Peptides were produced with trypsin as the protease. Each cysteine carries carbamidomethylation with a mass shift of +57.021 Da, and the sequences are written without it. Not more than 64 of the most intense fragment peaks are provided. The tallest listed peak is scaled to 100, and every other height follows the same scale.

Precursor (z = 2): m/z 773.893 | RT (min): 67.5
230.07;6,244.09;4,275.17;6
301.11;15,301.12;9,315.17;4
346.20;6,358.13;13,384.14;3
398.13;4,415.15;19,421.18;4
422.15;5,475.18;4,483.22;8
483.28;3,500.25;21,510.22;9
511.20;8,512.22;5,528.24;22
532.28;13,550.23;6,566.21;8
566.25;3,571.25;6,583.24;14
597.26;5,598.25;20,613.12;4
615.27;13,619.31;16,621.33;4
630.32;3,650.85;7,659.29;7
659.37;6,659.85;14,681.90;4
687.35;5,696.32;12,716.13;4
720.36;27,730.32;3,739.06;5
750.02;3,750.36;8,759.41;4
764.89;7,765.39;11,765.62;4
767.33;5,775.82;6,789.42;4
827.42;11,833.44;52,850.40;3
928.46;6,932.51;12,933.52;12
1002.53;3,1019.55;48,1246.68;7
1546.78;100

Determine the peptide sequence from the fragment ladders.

The precursor appears at m/z 773.893 with charge 2+; its neutral mass is 1545.771 Da.

y ladder, read from the C-terminal end, beginning with water plus a proton (19.018):
y 275.17: +256.15 = tentatively K + Q, order unknown
y 346.20: +71.03 = A
y 532.28: +186.08 = W
y 619.31: +87.03 = S
y 720.36: +101.05 = T
y 833.44: +113.08 = L/I
y 932.51: +99.07 = V
y 1019.55: +87.04 = S
y 1246.68: +227.13 = tentatively A + R, or L/I + N, or Q + V, order unknown
Subtract the last y ion from the whole peptide (MH+): 300.10 = a gap, not read here

Reading the b ions from the N-terminus, with a proton (1.007) as the start:
b2 230.07: +229.06 = tentatively D + N, order unknown
b3 301.12: +71.05 = A
b4 358.13: +57.01 = G
b5 415.15: +57.02 = G
b6 528.24: +113.09 = L/I
b7 615.27: +87.03 = S
b9 827.42: +212.15 = tentatively L/I + V, order unknown
b10 928.46: +101.04 = T

That gives [229.06]AGGLSVLTSWA[256.15]; these steps do not settle the rest. Any L could be I.

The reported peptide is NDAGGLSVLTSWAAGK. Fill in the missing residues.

ND accounts for the 229.06 gap (calc. 229.070).
AGK accounts for the 256.15 gap (calc. 256.154).
Calculated mass 1545.779 Da; observed 1545.771 Da.

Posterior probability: 0.99
Peaks accounted for: 230.07 is b2; 244.09 is int DAG; 275.17 is y3; 301.12 is b3; 346.20 is y4; 358.13 is b4; 398.13 is b5-17; 415.15 is b5; 510.22 is b6-18; 511.20 is b6-17; 528.24 is b6; 532.28 is y5; 597.26 is b7-18; 598.25 is b7-17; 615.27 is b7; 619.31 is y6; 650.85 is y14-17^2; 659.37 is y14^2; 696.32 is b8-18; 720.36 is y7; 764.89 is p-18^2; 765.39 is p-17^2; 827.42 is b9; 833.44 is y8; 928.46 is b10; 932.51 is y9; 933.52 is y9 isotope; 1002.53 is y10-17; 1019.55 is y10; 1246.68 is y13; 1546.78 is p